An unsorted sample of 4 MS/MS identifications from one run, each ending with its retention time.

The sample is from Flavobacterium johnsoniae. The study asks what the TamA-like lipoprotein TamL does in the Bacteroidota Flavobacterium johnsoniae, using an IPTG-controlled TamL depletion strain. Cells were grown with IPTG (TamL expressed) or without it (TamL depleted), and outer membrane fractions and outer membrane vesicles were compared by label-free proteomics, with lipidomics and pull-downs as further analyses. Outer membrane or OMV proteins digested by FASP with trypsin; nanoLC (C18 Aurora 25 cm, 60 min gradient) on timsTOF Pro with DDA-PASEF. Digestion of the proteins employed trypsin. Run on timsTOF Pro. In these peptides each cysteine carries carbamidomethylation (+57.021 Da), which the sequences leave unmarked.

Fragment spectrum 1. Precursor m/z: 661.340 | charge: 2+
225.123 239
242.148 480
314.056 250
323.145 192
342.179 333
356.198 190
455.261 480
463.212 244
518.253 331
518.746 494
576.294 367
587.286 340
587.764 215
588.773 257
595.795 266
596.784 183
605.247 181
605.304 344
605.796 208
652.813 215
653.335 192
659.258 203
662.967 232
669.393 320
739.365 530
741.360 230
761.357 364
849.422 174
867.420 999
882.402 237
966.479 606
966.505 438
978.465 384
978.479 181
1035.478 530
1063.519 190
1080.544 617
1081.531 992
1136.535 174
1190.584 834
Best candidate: IQNVQYINDSK
Estimated probability: 0.99
Fragment annotation: 225.123 b2-NH3 | 242.148 b2 | 342.179 int QNV | 356.198 b3 | 455.261 b4 | 463.212 y4 | 576.294 y5 | 595.795 y10-H2O++ | 739.365 y6 | 849.422 y7-H2O | 867.420 y7 | 966.479 y8 | 1063.519 y9-NH3 | 1080.544 y9 | 1190.584 y10-H2O
RT (min): 26.8

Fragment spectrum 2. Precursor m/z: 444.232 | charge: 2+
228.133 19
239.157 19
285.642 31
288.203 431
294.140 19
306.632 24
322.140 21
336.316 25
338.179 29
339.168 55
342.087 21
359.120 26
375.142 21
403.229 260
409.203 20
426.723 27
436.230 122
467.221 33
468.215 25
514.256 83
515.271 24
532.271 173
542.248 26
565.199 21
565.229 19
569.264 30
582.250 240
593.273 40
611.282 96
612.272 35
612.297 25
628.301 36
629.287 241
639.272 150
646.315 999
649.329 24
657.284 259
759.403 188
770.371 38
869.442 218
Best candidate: QLNEDLR
Estimated probability: 0.99
Fragment annotation: 228.133 int LN | 288.203 y2 | 338.179 b3-H2O | 339.168 b3-NH3 | 359.120 int NED | 403.229 y3 | 467.221 b4-H2O | 514.256 y4-H2O | 532.271 y4 | 582.250 b5-H2O | 628.301 y5-H2O | 629.287 y5-NH3 | 646.315 y5 | 759.403 y6
RT (min): 16.8

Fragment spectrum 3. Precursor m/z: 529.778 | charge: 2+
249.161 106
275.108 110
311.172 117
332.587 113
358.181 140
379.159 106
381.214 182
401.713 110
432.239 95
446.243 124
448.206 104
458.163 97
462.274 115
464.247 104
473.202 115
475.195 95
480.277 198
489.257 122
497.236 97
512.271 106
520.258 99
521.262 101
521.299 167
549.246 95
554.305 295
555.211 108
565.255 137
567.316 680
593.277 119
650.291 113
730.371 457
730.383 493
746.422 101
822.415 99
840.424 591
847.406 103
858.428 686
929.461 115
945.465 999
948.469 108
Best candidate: LSQYSVFSK
Estimated probability: 0.99
Fragment annotation: 311.172 b3-H2O | 379.159 int SQY | 381.214 y3 | 462.274 y4-H2O | 480.277 y4 | 497.236 int YSVF | 521.262 prec-NH3++ | 567.316 y5 | 730.371 y6 | 840.424 y7-H2O | 858.428 y7 | 945.465 y8
RT (min): 41.2

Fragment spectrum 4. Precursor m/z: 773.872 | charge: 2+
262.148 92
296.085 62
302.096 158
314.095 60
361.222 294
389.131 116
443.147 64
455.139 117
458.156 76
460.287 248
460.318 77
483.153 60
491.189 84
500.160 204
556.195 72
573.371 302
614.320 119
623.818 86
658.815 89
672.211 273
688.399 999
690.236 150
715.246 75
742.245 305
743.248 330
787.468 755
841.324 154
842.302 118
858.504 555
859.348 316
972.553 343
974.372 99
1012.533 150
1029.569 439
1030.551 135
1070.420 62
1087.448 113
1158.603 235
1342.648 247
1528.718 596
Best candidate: GEDSEGNAVDIVVSR
Estimated probability: 0.99
Fragment annotation: 262.148 y2 | 302.096 b3 | 361.222 y3 | 389.131 b4 | 460.287 y4 | 500.160 b5-H2O | 573.371 y5 | 614.320 y12-H2O++ | 672.211 b7-NH3 | 688.399 y6 | 743.248 b8-NH3 | 787.468 y7 | 841.324 b9-H2O | 842.302 b9-NH3 | 858.504 y8 | 859.348 b9 | 972.553 y9 | 974.372 b10 | 1012.533 y10-NH3 | 1029.569 y10 | 1070.420 b11-NH3 | 1087.448 b11 | 1158.603 y11 | 1342.648 y13-H2O
RT (min): 47.0